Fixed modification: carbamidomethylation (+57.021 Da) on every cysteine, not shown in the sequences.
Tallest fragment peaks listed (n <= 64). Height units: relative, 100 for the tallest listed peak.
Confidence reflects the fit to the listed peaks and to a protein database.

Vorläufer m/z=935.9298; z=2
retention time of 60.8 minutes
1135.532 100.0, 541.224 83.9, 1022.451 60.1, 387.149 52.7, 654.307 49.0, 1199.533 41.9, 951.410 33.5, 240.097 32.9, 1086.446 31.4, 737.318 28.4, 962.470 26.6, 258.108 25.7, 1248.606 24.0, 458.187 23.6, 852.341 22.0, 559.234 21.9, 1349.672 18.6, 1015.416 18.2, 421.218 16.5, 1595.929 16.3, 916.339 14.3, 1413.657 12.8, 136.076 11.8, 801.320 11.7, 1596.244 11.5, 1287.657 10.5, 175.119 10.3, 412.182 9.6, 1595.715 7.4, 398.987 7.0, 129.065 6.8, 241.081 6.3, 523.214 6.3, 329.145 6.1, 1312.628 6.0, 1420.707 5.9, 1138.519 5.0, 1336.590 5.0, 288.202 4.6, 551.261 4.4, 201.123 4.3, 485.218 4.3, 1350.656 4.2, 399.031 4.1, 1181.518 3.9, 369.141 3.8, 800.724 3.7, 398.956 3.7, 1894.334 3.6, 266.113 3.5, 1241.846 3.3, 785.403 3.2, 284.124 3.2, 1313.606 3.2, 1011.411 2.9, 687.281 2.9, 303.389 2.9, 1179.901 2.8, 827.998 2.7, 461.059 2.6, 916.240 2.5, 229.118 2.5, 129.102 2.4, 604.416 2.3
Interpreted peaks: 136.076 Imm-Y; 175.119 y(1); 240.097 b(2)-H2O; 241.081 b(2)-NH3; 258.108 b(2); 329.145 int. QEA; 369.141 b(3)-H2O; 387.149 b(3); 421.218 y(3)-CH4SO; 458.187 b(4); 485.218 y(3); 541.224 b(5)-H2O; 559.234 b(5); 654.307 b(6)-H2O; 687.281 y(5); 737.318 y(6)-CH4SO; 785.403 b(7); 801.320 y(6); 852.341 y(7)-CH4SO; 916.339 y(7); 951.410 y(8)-CH4SO; 1015.416 y(8); 1022.451 y(9)-CH4SO; 1086.446 y(9); 1135.532 y(10)-CH4SO; 1181.518 y(10)-H2O; 1199.533 y(10); 1312.628 y(11); 1349.672 y(12)-CH4SO; 1413.657 y(12); 1420.707 y(13)-CH4SO; 1595.715 y(14)-H2O
Sequence: [Acetyl]-SQEATIIAVDNSDYM[Oxidation]R 0.99
Modified residues: acetylation on the N-terminus and oxidation on M15 | Mass error: +1.9 ppm | Share of listed intensity explained: 80% | Bonds covered: 12 of 15 | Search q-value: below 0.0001 | Neutral mass: 1869.845 Da | Residues the ladder does not order: S1-Q2, S12-D13, Y14-M15

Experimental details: Organism: Schistosoma mansoni. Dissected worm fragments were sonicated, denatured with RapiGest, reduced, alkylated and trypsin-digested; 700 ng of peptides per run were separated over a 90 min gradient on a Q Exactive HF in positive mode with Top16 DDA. The peptides result from digestion with trypsin. Data acquired on Q Exactive HF.